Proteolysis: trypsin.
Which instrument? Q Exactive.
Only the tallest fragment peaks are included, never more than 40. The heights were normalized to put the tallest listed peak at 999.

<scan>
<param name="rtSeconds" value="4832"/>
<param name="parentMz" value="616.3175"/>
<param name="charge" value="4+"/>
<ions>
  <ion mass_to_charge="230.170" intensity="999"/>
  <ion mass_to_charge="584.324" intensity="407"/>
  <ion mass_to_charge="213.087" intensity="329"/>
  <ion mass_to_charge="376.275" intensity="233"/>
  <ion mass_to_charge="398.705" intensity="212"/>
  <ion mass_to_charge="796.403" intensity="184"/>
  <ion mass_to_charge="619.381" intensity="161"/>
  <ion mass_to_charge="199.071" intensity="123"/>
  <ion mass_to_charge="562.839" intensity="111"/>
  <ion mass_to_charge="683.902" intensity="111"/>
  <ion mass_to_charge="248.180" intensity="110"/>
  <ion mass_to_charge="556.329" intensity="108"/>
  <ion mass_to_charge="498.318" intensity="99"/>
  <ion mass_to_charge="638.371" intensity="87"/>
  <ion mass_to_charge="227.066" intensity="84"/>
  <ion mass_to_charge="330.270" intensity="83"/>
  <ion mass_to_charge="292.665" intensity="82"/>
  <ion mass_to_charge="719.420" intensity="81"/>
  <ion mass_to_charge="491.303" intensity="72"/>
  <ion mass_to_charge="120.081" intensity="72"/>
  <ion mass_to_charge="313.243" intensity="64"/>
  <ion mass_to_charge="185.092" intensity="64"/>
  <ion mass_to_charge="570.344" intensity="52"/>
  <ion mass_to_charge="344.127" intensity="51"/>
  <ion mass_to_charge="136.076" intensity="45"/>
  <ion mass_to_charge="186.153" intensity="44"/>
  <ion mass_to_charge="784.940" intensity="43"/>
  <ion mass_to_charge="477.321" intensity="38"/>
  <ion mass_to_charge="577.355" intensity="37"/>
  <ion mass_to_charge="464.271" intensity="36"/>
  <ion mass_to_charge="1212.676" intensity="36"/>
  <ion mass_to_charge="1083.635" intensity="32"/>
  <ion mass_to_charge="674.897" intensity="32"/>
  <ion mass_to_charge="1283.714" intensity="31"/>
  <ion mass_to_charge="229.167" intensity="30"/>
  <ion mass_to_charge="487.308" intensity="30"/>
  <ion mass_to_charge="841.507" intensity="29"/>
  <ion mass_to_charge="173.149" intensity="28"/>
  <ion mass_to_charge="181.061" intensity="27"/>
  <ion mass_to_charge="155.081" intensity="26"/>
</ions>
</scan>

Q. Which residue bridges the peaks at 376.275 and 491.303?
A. Observed difference: 115.028. Matching residue: aspartate (D). Residue mass: 115.027.

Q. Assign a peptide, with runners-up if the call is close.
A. [+42.0106]-S[+79.9663]DK[+229.1629]PDMAEIEK[+229.1629]FDK[+229.1629]
Confidence: confident, 99%
Next best: nothing close

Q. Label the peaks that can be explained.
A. 120.081: immonium F; 185.092: int. PD-CO; 213.087: int. PD; 227.066: b2-H3PO4; 230.170: tag ion; 292.665: b3-H3PO4 2+; 344.127: int. PDM; 376.275: y1; 398.705: b5-H3PO4 2+; 487.308: int. EK[+229.1629]; 491.303: y2; 498.318: y4 2+; 562.839: y5 2+; 570.344: int. DK[+229.1629]P; 584.324: b3-H3PO4; 619.381: y6 2+; 638.371: y3; 674.897: y7-H2O 2+; 683.902: y7 2+; 719.420: y8 2+; 784.940: y9 2+; 796.403: b5-H3PO4

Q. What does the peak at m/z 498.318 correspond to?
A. m/z 498.318: y4 2+, the last 4 residues (KFDK), charge 2+.

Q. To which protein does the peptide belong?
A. Thymosin beta-4 (TMSB4X, P62328), residues 2 to 15.

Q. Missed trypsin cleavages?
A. Yes; the enzyme missed 1, after K11.